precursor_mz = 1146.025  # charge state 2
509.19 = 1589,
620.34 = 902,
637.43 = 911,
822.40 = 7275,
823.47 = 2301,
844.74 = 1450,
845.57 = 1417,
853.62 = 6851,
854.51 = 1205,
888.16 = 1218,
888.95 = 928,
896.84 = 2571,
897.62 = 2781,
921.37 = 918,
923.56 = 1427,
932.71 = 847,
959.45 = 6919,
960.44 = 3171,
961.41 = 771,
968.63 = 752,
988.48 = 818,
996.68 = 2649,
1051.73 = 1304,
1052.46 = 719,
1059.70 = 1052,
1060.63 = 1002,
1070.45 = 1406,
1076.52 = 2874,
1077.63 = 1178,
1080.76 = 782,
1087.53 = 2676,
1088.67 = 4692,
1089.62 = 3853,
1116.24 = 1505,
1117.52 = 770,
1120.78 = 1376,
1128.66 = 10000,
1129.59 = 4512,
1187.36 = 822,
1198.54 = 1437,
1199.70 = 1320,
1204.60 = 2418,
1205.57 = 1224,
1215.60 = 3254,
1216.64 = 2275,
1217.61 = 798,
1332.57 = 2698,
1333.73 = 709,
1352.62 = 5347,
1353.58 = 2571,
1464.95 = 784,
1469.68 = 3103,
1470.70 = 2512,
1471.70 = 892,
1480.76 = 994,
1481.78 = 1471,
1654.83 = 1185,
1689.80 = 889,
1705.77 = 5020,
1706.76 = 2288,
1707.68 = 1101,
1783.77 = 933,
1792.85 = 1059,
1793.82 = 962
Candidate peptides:
  GGGQGAASPQQHQQHGQQGGYGR: very strong
Elemental formula: C92H139N37O33; Calculated mass: 2290.0336 Da; Bonds covered: 13 of 22; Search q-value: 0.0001; Protein match: RESC1/2 CYTH-like domain-containing protein (Tb07.22O10.680, Q57XL7); Protein positions: 103-125; Order taken from the database: G2-Q4, G5-A6, P9-Q10, G16-Q17, G19-R23
Annotated peaks:
| m/z | ion |
|---|---|
| 822.40 | y8 |
| 959.45 | y9 |
| 853.62 | y15++ |
| 1352.62 | y12 |
| 1705.77 | y15 |
| 1215.60 | y11 |
| 960.44 | y9 isotope |
| 1469.68 | b15 |
| 1076.52 | b12 |
| 1332.57 | b14 |
| 1087.53 | y10 |
| 996.68 | y19++ |
| 896.84 | y16++ |
| 1353.58 | y12 isotope |
| 1470.70 | b15 isotope |
| 1204.60 | b13 |
| 823.47 | y8 isotope |
| 1706.76 | y15 isotope |
| 1216.64 | y11 isotope |
| 509.19 | y5 |
| 1198.54 | y11-NH3 |
| 923.56 | y17-H2O++ |
| 1070.45 | y10-NH3 |
| 1199.70 | y11-NH3 isotope |
| 1205.57 | b13 isotope |
| 1654.83 | b17 |
| 1077.63 | b12 isotope |
| 1792.85 | y16 |
| 1480.76 | y13 |
| 1793.82 | y16 isotope |
| 921.37 | b11-H2O |
| 637.43 | y6 |
| 620.34 | y6-NH3 |
| 932.71 | y17++ |
| 1117.52 | y22++ |
| 1333.73 | b14 isotope |

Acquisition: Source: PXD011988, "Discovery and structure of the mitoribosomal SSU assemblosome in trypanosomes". The sample derives from Trypanosoma brucei brucei TREU927. Experimental condition: strain: TREU927; material: affinity-purified mitoribosomal small subunit assembly intermediate. The digest was prepared with trypsin. The data come from LTQ Orbitrap Elite. Low-resolution MS/MS; allow 0.5 m/z on fragment masses.